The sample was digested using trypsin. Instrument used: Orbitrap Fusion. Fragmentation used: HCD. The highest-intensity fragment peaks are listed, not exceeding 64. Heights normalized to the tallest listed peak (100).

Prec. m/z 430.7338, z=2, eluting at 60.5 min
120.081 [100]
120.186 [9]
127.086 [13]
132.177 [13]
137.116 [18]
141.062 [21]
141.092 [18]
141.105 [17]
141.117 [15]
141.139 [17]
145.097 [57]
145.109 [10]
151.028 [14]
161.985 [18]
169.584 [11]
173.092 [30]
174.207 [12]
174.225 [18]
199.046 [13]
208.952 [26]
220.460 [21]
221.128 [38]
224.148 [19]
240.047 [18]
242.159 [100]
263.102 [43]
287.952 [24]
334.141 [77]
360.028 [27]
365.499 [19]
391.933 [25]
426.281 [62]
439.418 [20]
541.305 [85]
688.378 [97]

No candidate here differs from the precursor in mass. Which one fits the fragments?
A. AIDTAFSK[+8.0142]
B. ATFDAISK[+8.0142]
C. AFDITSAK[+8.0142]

The answer is B, ATFDAISK[+8.0142].

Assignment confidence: 99%
Peak assignments: {"120.081": "immonium F", "137.116": "y1-H2O", "145.097": "a2", "173.092": "b2", "224.148": "y2-H2O", "242.159": "y2", "263.102": "internal FD", "334.141": "internal FDA", "426.281": "y4", "541.305": "y5", "688.378": "y6"}